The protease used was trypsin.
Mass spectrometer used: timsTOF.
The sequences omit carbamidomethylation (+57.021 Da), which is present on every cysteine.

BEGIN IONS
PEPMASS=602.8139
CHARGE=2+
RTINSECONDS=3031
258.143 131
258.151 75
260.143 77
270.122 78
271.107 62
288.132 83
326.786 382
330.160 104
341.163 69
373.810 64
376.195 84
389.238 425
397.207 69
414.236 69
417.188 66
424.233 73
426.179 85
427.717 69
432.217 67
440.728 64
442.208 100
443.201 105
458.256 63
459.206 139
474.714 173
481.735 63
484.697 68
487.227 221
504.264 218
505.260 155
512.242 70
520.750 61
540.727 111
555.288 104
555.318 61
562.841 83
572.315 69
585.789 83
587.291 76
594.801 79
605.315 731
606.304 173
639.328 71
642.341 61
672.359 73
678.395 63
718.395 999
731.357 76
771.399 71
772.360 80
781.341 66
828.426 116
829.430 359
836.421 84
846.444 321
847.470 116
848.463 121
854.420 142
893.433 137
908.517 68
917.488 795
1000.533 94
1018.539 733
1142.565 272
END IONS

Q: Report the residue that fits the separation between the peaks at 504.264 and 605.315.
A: The spacing of 101.051 matches threonine (T), whose residue mass is 101.048.

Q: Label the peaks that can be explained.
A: y3+ +LEK = 389.238 | y4+ +D = 504.264 | y5+ +T = 605.315 | y6+ +I = 718.395 | y7+ +Q = 846.444 | y8+ +A = 917.488 | y9+ +T = 1018.539 | b2+ +WT = 288.132 | b4+ +AQ = 487.227 | y2-H2O+ = 258.143 | y7-NH3+ = 829.430 | y9-H2O+ = 1000.533 | b2-H2O+ = 270.122 | b3-H2O+ = 341.163 | a2+ = 260.143 | internal TAQI = 414.236 | internal TDLE = 459.206

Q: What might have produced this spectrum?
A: WTAQITDLEK 0.99

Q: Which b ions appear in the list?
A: b2 and b4.

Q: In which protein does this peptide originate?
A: Huntingtin-interacting protein 1 (HIP1, F1MWF0), residues 567 to 576.

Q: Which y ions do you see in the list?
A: y3, y4, y5, y6, y7, y8 and y9.

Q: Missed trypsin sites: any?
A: None.